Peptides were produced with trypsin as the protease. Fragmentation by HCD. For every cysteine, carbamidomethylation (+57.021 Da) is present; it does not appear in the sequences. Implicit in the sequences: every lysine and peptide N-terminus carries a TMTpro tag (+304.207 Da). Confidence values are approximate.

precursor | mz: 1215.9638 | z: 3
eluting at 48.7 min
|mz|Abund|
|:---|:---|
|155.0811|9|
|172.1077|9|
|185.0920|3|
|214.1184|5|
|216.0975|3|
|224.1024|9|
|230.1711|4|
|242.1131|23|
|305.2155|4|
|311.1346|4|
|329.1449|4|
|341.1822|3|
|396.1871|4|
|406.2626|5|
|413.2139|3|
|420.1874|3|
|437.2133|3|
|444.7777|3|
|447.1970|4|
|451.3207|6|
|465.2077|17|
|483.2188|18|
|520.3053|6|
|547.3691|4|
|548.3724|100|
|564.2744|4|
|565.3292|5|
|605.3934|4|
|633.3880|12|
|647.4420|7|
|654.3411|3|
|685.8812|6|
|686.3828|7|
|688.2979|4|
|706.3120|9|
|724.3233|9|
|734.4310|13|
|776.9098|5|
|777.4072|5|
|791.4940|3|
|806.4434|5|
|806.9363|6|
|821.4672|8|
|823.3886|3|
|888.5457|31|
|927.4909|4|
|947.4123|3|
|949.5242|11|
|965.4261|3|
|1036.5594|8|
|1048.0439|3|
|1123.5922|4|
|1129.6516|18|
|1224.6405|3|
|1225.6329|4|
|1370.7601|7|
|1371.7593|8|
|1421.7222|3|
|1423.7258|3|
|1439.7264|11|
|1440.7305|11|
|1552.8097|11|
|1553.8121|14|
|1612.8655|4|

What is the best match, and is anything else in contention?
{"TNLTSQSSTTNLPGSPGSPGSPGSPGSPGSVPK": 0.99}

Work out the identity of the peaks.
451.3207 [y1] | 548.3724 [y2] | 647.4420 [y3] | 791.4940 [y5] | 888.5457 [y6] | 444.7777 [y6^2] | 1129.6516 [y9] | 565.3292 [y9^2] | 1370.7601 [y12] | 685.8812 [y12^2] | 806.4434 [y15^2] | 406.2626 [b1] | 520.3053 [b2] | 633.3880 [b3] | 734.4310 [b4] | 821.4672 [b5] | 949.5242 [b6] | 1036.5594 [b7] | 1123.5922 [b8] | 1224.6405 [b9] | 1439.7264 [b11] | 1552.8097 [b12] | 1421.7222 [b11-18] | 605.3934 [a3] | 155.0811 [internal-PG] | 185.0920 [internal-SP] | 216.0975 [internal-SQ] | 224.1024 [internal-PGS-18] | 242.1131 [internal-PGS] | 329.1449 [internal-SPGS] | 341.1822 [internal-PGSV] | 396.1871 [internal-PGSPG] | 483.2188 [internal-PGSPGS] | 305.2155 [tag ion] | 686.3828 [y12^2 13C] | 1371.7593 [y12 13C] | 1440.7305 [b11 13C] | 1553.8121 [b12 13C]

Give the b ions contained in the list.
b1, b2, b3, b4, b5, b6, b7, b8, b9, b11 and b12.

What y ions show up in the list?
y1, y2, y3, y5, y6, y9, y12 and y15.

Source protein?
Serine/threonine-protein phosphatase 4 regulatory subunit 3A (PPP4R3A, Q6IN85), residues 754 to 786.

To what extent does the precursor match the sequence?
-2.3 ppm, based on a calculated m/z of 1215.9666.